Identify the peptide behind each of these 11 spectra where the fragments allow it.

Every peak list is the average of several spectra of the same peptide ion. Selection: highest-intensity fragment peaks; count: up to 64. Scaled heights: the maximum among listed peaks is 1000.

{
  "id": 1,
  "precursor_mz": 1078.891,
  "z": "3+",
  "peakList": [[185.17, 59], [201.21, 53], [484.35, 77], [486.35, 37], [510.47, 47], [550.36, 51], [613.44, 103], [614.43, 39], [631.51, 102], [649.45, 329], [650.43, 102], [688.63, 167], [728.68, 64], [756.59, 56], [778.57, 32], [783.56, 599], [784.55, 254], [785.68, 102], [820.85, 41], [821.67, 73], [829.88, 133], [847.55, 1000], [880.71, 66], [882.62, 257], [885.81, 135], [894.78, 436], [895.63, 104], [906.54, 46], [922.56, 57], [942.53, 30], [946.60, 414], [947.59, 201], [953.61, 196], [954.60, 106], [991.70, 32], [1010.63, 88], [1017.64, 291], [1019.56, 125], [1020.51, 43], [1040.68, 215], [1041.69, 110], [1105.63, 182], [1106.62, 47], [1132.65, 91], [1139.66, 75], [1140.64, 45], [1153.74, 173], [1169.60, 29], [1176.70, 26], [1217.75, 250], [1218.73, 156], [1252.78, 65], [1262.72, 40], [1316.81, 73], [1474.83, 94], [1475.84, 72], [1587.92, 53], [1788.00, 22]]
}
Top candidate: KGTSFGAPC(+57.02)LLENVLAEMVISAVPSIEM(+15.99)VR
ID confidence: firm, 99%
Fragment annotation:
| m/z | ion |
|---|---|
| 550.36 | y4 |
| 847.55 | y7 +PSI |
| 946.60 | y8 +V |
| 1017.64 | y9 +A |
| 1217.75 | y11 +IS |
| 1316.81 | y12 +V |
| 649.45 | b7 |
| 906.54 | b9 +PC(+57.02) |
| 1019.56 | b10 +L |
| 510.47 | b10 2+ |
| 1132.65 | b11 +L |
| 688.63 | b13 2+ +EN |
| 1587.92 | b15 +VL |
| 829.88 | b16 2+ +A |
| 1788.00 | b17 +E |
| 894.78 | b17 2+ |
| 885.81 | b17-H2O 2+ |
| 631.51 | b12 2+ or b7-H2O |
| 1474.83 | b14 or y27 2+ |
| 650.43 | b7 isotope |
| 947.59 | y8 isotope |
| 1020.51 | b10 isotope |
| 1218.73 | y11 isotope |

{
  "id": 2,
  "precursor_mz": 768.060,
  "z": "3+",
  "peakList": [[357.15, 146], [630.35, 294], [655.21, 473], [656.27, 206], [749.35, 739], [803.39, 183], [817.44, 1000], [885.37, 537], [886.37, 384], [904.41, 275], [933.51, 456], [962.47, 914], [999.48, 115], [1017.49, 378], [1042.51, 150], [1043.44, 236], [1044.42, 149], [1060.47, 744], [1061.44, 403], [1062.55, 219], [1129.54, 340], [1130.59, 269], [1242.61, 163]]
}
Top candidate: HTDPGFFTILLQDGMGGLQVR
ID confidence: tentative, 60%
Fragment annotation:
| m/z | ion |
|---|---|
| 817.44 | y8 |
| 1060.47 | y10 +QD |
| 655.21 | b6 |
| 1129.54 | b10 |
| 1242.61 | b11 +L |
| 1042.51 | y10-H2O |
| 1043.44 | y10-NH3 |
| 885.37 | b8-H2O or b17-H2O 2+ |
| 656.27 | b6 isotope |
| 1044.42 | y10-NH3 isotope |
| 1061.44 | y10 isotope |
| 1130.59 | b10 isotope |

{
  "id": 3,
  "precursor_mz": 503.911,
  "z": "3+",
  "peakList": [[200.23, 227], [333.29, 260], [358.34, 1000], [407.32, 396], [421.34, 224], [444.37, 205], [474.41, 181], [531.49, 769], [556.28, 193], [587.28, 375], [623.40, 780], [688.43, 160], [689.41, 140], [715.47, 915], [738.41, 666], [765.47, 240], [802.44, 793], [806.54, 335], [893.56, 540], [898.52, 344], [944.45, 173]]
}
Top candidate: HLAILC(+57.02)DTM(+15.99)TYR
ID confidence: tentative, 60%
Fragment annotation:
| m/z | ion |
|---|---|
| 802.44 | y6 |
| 421.34 | y3-H2O |
| 944.45 | y7-H2O |

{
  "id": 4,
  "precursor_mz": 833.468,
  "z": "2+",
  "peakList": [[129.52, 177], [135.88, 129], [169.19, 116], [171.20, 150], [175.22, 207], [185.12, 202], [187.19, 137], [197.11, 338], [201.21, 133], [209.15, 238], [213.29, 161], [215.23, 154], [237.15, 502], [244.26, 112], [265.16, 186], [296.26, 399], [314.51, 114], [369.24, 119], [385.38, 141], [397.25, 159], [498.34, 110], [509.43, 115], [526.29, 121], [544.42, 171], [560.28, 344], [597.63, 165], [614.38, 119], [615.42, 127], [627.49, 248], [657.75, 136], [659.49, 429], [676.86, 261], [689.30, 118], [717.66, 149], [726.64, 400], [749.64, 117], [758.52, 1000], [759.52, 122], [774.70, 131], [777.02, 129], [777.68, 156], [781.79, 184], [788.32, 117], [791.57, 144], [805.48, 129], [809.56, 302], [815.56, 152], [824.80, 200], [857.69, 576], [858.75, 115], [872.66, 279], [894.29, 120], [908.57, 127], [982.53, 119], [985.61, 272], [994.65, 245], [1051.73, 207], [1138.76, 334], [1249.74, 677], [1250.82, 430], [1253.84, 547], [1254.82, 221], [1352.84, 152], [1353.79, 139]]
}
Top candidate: ITVVDSGHVVVSNLAR
ID confidence: firm, 99%
Fragment annotation:
| m/z | ion |
|---|---|
| 175.22 | y1 +R |
| 560.28 | y5 |
| 659.49 | y6 +V |
| 758.52 | y7 +V |
| 857.69 | y8 +V |
| 994.65 | y9 +H |
| 1051.73 | y10 +G |
| 1138.76 | y11 +S |
| 1253.84 | y12 +D |
| 627.49 | y12 2+ |
| 1352.84 | y13 +V |
| 726.64 | y14 2+ +V |
| 777.02 | y15 2+ +T |
| 215.23 | b2 +IT |
| 615.42 | b6 |
| 809.56 | b8 +GH |
| 908.57 | b9 +V |
| 296.26 | b3-H2O |
| 791.57 | b8-H2O |
| 187.19 | a2 |
| 385.38 | a4 |
| 824.80 | p-H2O 2+ |
| 759.52 | y7 isotope |
| 858.75 | y8 isotope |
| 1254.82 | y12 isotope |
| 1353.79 | y13 isotope |

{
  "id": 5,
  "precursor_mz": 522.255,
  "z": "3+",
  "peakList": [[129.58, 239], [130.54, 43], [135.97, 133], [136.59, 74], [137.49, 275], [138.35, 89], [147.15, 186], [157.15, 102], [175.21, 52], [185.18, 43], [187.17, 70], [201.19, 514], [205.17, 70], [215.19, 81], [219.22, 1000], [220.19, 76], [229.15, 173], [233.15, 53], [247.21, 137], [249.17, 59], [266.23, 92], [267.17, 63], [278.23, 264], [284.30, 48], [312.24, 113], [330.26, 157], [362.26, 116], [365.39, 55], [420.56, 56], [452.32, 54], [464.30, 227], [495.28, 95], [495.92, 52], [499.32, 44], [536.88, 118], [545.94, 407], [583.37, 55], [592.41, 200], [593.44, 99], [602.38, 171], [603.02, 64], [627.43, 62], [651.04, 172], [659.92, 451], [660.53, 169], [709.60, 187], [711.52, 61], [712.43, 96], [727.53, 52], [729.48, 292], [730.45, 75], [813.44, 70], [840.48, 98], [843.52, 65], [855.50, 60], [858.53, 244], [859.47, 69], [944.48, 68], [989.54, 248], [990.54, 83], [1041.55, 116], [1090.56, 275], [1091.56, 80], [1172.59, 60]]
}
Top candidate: FVDLTMEHKGEMK
ID confidence: firm, 99%
Fragment annotation:
| m/z | ion |
|---|---|
| 147.15 | y1 +K |
| 278.23 | y2 +M |
| 464.30 | y4 +GE |
| 592.41 | y5 +K |
| 729.48 | y6 +H |
| 365.39 | y6 2+ |
| 858.53 | y7 +E |
| 989.54 | y8 +M |
| 495.28 | y8 2+ |
| 1090.56 | y9 +T |
| 545.94 | y9 2+ |
| 602.38 | y10 2+ +L |
| 659.92 | y11 2+ +D |
| 709.60 | y12 2+ +V |
| 247.21 | b2 +FV |
| 362.26 | b3 +D |
| 711.52 | y6-H2O |
| 712.43 | y6-NH3 |
| 840.48 | y7-H2O |
| 536.88 | y9-H2O 2+ |
| 651.04 | y11-H2O 2+ |
| 229.15 | b2-H2O |
| 219.22 | a2 |
| 593.44 | y5 isotope |
| 730.45 | y6 isotope |
| 859.47 | y7 isotope |
| 990.54 | y8 isotope |
| 1091.56 | y9 isotope |

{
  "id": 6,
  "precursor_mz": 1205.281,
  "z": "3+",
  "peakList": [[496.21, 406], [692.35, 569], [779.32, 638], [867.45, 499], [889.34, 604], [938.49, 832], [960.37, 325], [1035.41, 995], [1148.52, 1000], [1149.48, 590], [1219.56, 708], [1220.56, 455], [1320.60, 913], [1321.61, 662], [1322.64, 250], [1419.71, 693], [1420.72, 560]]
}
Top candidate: FVPVPVEVAPELM(+15.99)ASEDIAAIVTALNAAC(+57.02)EAPFR
ID confidence: tentative, 60%
Fragment annotation:
| m/z | ion |
|---|---|
| 779.32 | y6 |
| 1035.41 | y9 +NAA |
| 1148.52 | y10 +L |
| 1219.56 | y11 +A |
| 1320.60 | y12 +T |
| 1419.71 | y13 +V |
| 867.45 | b8 |
| 938.49 | b9 +A |
| 1149.48 | y10 isotope |
| 1220.56 | y11 isotope |
| 1321.61 | y12 isotope |
| 1420.72 | y13 isotope |

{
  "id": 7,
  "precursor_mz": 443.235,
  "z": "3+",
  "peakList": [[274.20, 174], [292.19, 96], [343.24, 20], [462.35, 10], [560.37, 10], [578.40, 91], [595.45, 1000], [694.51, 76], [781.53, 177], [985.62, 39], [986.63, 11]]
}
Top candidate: GWVGFSVPVSHR
ID confidence: good, 90%
Fragment annotation:
| m/z | ion |
|---|---|
| 595.45 | y5 |
| 694.51 | y6 +V |
| 781.53 | y7 +S |
| 985.62 | y9 +GF |
| 343.24 | b3 +GWV |
| 274.20 | b5 2+ +GF |
| 578.40 | y5-NH3 |
| 986.63 | y9 isotope |

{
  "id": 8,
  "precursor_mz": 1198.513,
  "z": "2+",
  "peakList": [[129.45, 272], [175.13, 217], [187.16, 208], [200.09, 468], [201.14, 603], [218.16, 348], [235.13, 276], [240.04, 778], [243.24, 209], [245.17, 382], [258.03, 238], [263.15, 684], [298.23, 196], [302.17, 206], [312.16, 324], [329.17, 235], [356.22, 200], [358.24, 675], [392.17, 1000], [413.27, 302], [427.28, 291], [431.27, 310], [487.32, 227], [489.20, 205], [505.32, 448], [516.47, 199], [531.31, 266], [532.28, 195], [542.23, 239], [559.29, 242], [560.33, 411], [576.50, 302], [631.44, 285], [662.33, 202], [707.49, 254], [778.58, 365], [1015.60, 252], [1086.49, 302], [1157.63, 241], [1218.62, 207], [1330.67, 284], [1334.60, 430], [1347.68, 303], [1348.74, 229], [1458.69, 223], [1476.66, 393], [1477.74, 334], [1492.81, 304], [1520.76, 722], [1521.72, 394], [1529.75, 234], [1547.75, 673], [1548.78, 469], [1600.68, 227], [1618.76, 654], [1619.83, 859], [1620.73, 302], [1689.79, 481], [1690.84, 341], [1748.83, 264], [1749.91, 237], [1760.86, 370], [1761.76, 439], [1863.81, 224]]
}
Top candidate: FDELMAAAAEERGEVEDGEEQA
ID confidence: firm, 99%
Fragment annotation:
| m/z | ion |
|---|---|
| 218.16 | y2 +QA |
| 1218.62 | y11 |
| 1347.68 | y12 +E |
| 1476.66 | y13 +E |
| 1547.75 | y14 +A |
| 1618.76 | y15 +A |
| 1689.79 | y16 +A |
| 1760.86 | y17 +A |
| 263.15 | b2 +FD |
| 392.17 | b3 +E |
| 505.32 | b4 +L |
| 707.49 | b6 +MA |
| 778.58 | b7 +A |
| 1334.60 | b12 |
| 1520.76 | b14 +GE |
| 1619.83 | b15 +V |
| 1748.83 | b16 +E |
| 1863.81 | b17 +D |
| 200.09 | y2-H2O |
| 201.14 | y2-NH3 |
| 329.17 | y3-H2O |
| 1330.67 | y12-NH3 |
| 1458.69 | y13-H2O |
| 1529.75 | y14-H2O |
| 1600.68 | y15-H2O |
| 245.17 | b2-H2O |
| 487.32 | b4-H2O |
| 235.13 | a2 |
| 1348.74 | y12 isotope |
| 1477.74 | y13 isotope |
| 1521.72 | b14 isotope |
| 1548.78 | y14 isotope |
| 1620.73 | b15 isotope |
| 1690.84 | y16 isotope |
| 1749.91 | b16 isotope |
| 1761.76 | y17 isotope |

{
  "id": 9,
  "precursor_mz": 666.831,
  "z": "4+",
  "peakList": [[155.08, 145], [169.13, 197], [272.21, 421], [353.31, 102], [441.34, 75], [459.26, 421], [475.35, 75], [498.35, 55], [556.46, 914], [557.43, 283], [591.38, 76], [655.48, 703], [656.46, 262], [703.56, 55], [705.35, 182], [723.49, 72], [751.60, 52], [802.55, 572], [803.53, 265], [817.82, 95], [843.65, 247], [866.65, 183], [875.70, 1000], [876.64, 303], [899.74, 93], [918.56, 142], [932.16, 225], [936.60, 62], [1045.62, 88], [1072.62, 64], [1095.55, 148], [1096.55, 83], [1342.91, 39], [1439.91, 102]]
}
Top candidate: HSSM(+15.99)PVFDKPVYDDDIFVGVPGVK
ID confidence: good, 90%
Fragment annotation:
| m/z | ion |
|---|---|
| 556.46 | y6 |
| 655.48 | y7 +V |
| 802.55 | y8 +F |
| 459.26 | b4 |
| 1045.62 | b9 |
| 817.82 | b14 2+ |
| 875.70 | b15 2+ +D |
| 441.34 | b4-H2O |
| 751.60 | b13-H2O 2+ |
| 866.65 | b15-H2O 2+ |
| 932.16 | b16 2+ or y17 2+ |
| 557.43 | y6 isotope |
| 656.46 | y7 isotope |
| 803.53 | y8 isotope |

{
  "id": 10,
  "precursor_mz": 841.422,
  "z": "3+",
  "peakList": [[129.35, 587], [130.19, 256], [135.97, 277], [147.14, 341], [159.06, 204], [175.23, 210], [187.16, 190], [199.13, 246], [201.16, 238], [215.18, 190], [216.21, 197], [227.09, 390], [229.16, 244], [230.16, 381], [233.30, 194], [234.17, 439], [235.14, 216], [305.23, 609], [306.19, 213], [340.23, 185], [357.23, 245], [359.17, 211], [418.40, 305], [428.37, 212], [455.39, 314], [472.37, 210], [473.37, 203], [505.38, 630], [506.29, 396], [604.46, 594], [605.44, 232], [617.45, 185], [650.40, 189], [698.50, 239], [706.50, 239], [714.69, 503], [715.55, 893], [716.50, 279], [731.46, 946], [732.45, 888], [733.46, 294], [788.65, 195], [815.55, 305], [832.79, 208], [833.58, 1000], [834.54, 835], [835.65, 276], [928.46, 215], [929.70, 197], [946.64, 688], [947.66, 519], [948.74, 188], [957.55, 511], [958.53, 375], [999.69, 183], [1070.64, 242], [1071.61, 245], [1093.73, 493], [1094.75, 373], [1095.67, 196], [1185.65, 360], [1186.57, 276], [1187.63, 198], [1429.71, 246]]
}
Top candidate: KLDASTDPELDN(+0.98)EFLTQVSIASK
ID confidence: fair, 65%
Not ruled out: KLDASTDPELDNEFLTQ(+0.98)VSIASK [speculative, 30%]
Fragment annotation under the best match:
| m/z | ion |
|---|---|
| 147.14 | y1 +K |
| 234.17 | y2 +S |
| 305.23 | y3 +A |
| 418.40 | y4 +I |
| 505.38 | y5 +S |
| 604.46 | y6 +V |
| 833.58 | y8 +TQ |
| 946.64 | y9 +L |
| 1093.73 | y10 +F |
| 357.23 | b3 +KLD |
| 428.37 | b4 +A |
| 731.46 | b7 +STD |
| 957.55 | b9 +PE |
| 1070.64 | b10 +L |
| 1185.65 | b11 +D |
| 1429.71 | b13 +N(+0.98)E |
| 715.55 | b13 2+ |
| 216.21 | y2-H2O |
| 815.55 | y8-H2O |
| 340.23 | b3-NH3 |
| 706.50 | b13-H2O 2+ |
| 605.44 | y6 isotope |
| 947.66 | y9 isotope |
| 958.53 | b9 isotope |
| 1094.75 | y10 isotope |
| 1186.57 | b11 isotope |

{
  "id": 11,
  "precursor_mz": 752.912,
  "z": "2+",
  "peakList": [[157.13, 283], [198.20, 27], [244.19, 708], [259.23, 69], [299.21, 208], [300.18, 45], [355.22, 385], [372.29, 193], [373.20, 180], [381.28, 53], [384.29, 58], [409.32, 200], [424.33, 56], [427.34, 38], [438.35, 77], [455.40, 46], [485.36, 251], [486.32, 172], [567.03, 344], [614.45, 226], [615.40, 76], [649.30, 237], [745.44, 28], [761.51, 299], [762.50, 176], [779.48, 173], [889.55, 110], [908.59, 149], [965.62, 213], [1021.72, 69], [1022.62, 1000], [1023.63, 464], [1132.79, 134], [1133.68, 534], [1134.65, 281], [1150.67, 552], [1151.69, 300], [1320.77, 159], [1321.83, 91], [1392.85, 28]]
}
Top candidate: IAGIQGGFFELQPK
ID confidence: firm, 99%
Fragment annotation:
| m/z | ion |
|---|---|
| 244.19 | y2 +PK |
| 372.29 | y3 +Q |
| 485.36 | y4 +L |
| 614.45 | y5 +E |
| 761.51 | y6 +F |
| 908.59 | y7 +F |
| 965.62 | y8 +G |
| 1022.62 | y9 +G |
| 1150.67 | y10 +Q |
| 1320.77 | y12 +GI |
| 355.22 | b4 |
| 1133.68 | b11 |
| 567.03 | y10-H2O 2+ |
| 157.13 | a2 |
| 455.40 | a5 |
| 615.40 | y5 isotope |
| 762.50 | y6 isotope |
| 1023.63 | y9 isotope |
| 1134.65 | b11 isotope |
| 1151.69 | y10 isotope |
| 1321.83 | y12 isotope |

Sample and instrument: Organism(s): Zea mays. For these spectra the fragmentation method was HCD. Low-resolution MS/MS; allow 0.5 m/z on fragment masses.